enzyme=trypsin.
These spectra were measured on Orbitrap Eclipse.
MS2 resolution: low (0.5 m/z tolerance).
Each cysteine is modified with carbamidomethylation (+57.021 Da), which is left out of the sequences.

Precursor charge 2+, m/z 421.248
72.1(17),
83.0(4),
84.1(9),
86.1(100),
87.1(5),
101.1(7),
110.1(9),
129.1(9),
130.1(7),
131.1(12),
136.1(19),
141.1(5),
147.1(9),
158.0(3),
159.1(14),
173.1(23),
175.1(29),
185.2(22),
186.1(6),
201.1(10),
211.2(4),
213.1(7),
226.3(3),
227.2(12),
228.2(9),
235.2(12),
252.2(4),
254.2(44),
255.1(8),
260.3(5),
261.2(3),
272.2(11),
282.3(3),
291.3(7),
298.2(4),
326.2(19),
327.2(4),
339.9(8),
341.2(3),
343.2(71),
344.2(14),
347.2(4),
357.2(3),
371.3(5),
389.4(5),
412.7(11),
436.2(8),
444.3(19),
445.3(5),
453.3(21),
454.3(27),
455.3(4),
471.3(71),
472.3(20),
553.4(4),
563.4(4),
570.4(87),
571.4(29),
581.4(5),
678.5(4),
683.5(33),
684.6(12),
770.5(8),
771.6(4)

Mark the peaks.
72.1  imm V
86.1  imm L/I
131.1  a(2)
141.1  b(2)-H2O
158.0  y(1)-NH3
159.1  b(2)
175.1  y(1)
254.2  b(3)-H2O
272.2  b(3)
326.2  y(3)-NH3
343.2  y(3)
371.3  b(4)
453.3  y(4)-H2O
454.3  y(4)-NH3
455.3  y(4)-NH3 iso1
471.3  y(4)
472.3  y(4) iso1
553.4  y(5)-NH3
570.4  y(5)
571.4  y(5) iso1
683.5  y(6)
684.6  y(6) iso1
770.5  y(7)
771.6  y(7) iso1

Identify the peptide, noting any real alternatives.
ASLVQPAR
Reliability: secure, 99%

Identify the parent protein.
Transmembrane protein (TGME49_258820, A0A125YR32), residues 2 to 9.

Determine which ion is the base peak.
The ion at m/z 86.1 is imm L/I, corresponding to the immonium ion of leucine or isoleucine.

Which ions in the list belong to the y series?
y1, y3, y4, y5, y6 and y7.

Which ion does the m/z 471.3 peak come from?
What appears at m/z 471.3 is y(4), namely the last 4 residues (QPAR), charge 1+.